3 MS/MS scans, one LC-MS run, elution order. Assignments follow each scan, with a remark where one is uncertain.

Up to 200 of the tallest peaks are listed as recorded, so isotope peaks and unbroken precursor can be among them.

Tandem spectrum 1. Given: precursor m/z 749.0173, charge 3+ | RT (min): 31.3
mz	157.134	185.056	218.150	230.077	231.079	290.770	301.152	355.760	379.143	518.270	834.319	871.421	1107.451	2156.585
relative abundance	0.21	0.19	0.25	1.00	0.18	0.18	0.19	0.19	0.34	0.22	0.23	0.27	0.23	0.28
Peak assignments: 218.150 is y2 +AK, 518.270 is y4 +HY, 230.077 is b2 +ND, 379.143 is int C[Carbamidomethyl]AF, 231.079 is b2 M+1
Suggested sequence: NDGVC[Carbamidomethyl]AFIDAEHALDVHYAK [60%]; none of these [40%]

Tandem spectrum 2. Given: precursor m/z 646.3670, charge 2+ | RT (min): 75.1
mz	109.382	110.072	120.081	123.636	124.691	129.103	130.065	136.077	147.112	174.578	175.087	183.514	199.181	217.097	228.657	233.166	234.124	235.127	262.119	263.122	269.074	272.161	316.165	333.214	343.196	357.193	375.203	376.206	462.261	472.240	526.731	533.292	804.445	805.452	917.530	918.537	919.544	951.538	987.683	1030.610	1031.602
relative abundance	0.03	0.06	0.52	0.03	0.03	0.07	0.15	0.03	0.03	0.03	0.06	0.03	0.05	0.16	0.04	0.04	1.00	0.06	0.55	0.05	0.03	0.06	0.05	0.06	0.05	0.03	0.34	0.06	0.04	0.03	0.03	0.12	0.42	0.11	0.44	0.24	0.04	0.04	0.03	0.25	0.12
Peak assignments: 147.112 is y1 +K, 333.214 is y3 +SV, 462.261 is y4 +E, 533.292 is y5 +A, 804.445 is y8 +SAL, 917.530 is y9 +L, 1030.610 is y10 +I, 262.119 is b2 +NF, 375.203 is b3 +I, 129.103 is y1-18, 357.193 is b3-18, 234.124 is a2, 272.161 is int LSA, 343.196 is int SALA, 120.081 is immonium F, 235.127 is a2 M+1, 263.122 is b2 M+1, 376.206 is b3 M+1, 805.452 is y8 M+1, 918.537 is y9 M+1, 919.544 is y9 M+2, 1031.602 is y10 M+1
Suggested sequence: NFILSALAESVK [99%]
Mods: none; Bonds covered: 7 of 11; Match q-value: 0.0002; Residues the ladder does not order: N1-F2, S5-L7, S10-V11

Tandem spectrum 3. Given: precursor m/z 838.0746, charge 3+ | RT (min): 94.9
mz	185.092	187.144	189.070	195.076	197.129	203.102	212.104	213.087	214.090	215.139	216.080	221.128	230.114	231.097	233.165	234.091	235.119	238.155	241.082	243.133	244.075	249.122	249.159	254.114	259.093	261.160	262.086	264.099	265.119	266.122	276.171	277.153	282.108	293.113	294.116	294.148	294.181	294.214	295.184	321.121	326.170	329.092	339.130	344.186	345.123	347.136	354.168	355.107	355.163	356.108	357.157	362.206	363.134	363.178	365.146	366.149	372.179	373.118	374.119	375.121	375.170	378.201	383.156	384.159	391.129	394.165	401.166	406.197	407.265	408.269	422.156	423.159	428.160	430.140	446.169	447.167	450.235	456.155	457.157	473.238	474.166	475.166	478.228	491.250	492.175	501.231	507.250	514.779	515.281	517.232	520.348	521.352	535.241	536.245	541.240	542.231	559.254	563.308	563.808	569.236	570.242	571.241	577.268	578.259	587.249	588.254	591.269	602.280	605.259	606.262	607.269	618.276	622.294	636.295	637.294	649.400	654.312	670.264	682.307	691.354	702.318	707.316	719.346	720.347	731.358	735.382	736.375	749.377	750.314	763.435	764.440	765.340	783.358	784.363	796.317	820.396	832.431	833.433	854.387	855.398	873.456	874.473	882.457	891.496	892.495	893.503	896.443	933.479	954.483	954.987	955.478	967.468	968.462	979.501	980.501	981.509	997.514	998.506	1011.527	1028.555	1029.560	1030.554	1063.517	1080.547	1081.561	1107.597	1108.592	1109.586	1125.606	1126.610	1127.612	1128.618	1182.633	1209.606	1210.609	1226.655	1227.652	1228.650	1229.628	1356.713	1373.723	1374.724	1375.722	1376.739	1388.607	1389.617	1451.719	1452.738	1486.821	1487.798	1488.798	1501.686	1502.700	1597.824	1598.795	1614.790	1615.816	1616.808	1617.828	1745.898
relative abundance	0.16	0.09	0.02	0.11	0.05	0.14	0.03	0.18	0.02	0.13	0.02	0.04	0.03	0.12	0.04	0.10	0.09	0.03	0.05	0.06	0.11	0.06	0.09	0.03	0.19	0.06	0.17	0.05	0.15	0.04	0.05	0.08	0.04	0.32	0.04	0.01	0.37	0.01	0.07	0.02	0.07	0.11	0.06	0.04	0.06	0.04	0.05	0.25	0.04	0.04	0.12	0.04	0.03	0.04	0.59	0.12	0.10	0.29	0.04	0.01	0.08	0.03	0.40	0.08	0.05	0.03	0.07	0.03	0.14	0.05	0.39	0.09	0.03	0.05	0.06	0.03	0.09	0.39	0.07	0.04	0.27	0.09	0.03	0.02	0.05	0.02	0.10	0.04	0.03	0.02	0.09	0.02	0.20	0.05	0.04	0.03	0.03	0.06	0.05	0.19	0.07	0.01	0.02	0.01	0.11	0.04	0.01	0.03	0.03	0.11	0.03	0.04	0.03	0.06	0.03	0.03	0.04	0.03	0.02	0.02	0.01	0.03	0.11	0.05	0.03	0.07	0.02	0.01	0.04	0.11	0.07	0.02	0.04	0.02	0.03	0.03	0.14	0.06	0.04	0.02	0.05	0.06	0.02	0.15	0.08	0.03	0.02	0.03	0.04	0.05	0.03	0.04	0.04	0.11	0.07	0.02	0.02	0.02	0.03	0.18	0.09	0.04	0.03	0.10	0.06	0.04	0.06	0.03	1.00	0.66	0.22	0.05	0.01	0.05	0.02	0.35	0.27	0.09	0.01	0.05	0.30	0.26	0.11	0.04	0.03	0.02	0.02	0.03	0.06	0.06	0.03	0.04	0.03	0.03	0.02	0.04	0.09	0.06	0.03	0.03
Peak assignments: 294.181 is y2 +FK, 407.265 is y3 +L, 520.348 is y4 +L, 649.400 is y5 +E, 763.435 is y6 +N, 891.496 is y7 +Q, 1028.555 is y8 +H, 514.779 is y8^2, 1125.606 is y9 +P, 563.308 is y9^2, 1226.655 is y10 +T, 1373.723 is y11 +F, 1486.821 is y12 +I, 954.483 is y15^2 +YEE, 231.097 is b2 +ET, 391.129 is b3 +C[Carbamidomethyl], 492.175 is b4 +T, 605.259 is b5 +L, 276.171 is y2-18, 277.153 is y2-17, 874.473 is y7-17, 1011.527 is y8-17, 1107.597 is y9-18, 1108.592 is y9-17, 1356.713 is y11-17, 1597.824 is y13-18, 213.087 is b2-18, 373.118 is b3-18, 474.166 is b4-18, 587.249 is b5-18, 750.314 is b6-18, 203.102 is a2, 363.134 is a3, 577.268 is a5, 187.144 is int TL-28, 197.129 is int TL-18, 215.139 is int TL, 221.128 is int FT-28, 233.165 is int IF-28, 234.091 is int TC[Carbamidomethyl]-28, 235.119 is int PH, 241.082 is int EE-18, 243.133 is int EI, 244.075 is int TC[Carbamidomethyl]-18, 249.122 is int FT, 259.093 is int EE, 261.160 is int IF, 262.086 is int TC[Carbamidomethyl], 265.119 is int YE-28, 266.122 is int HQ, 293.113 is int YE, 354.168 is int EEI-18, 357.157 is int C[Carbamidomethyl]TL-18, 362.206 is int IFT, 363.178 is int PHQ, 372.179 is int EEI, 375.170 is int C[Carbamidomethyl]TL, 378.201 is int TLY, 406.197 is int LYE, 422.156 is int YEE, 491.250 is int EIFT, 507.250 is int TLYE, 535.241 is int LYEE, 606.262 is int PHQNE, 719.346 is int PHQNEL, 214.090 is b2-18 M+1, 294.116 is int YE M+1, 295.184 is y2 M+1, 374.119 is b3-18 M+1, 375.121 is b3-18 M+2, 408.269 is y3 M+1, 423.159 is int YEE M+1, 475.166 is b4-18 M+1, 515.281 is y8^2 M+1, 521.352 is y4 M+1, 536.245 is int LYEE M+1, 563.808 is y9^2 M+1, 588.254 is b5-18 M+1, 607.269 is int PHQNE M+1, 720.347 is int PHQNEL M+1, 764.440 is y6 M+1, 892.495 is y7 M+1, 893.503 is y7 M+2, 954.987 is y15^2 M+1, 955.478 is y15^2 M+2, 1029.560 is y8 M+1, 1030.554 is y8 M+2, 1109.586 is y9-17 M+1, 1126.610 is y9 M+1, 1127.612 is y9 M+2, 1128.618 is y9 M+3, 1227.652 is y10 M+1, 1228.650 is y10 M+2, 1374.724 is y11 M+1, 1375.722 is y11 M+2, 1376.739 is y11 M+3
Suggested sequence: ETC[Carbamidomethyl]TLYEEIFTPHQNELLFK [99%]
Mods: carbamidomethylation on C3; Bonds covered: 15 of 19; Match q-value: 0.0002; Residues the ladder does not order: E1-T2, Y6-E8, F19-K20

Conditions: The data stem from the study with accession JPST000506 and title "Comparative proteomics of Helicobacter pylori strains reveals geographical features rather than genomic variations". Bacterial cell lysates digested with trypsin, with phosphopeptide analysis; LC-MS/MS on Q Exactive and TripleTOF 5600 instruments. Conditions of this sample: organism: Helicobacter pylori. Protease used: trypsin.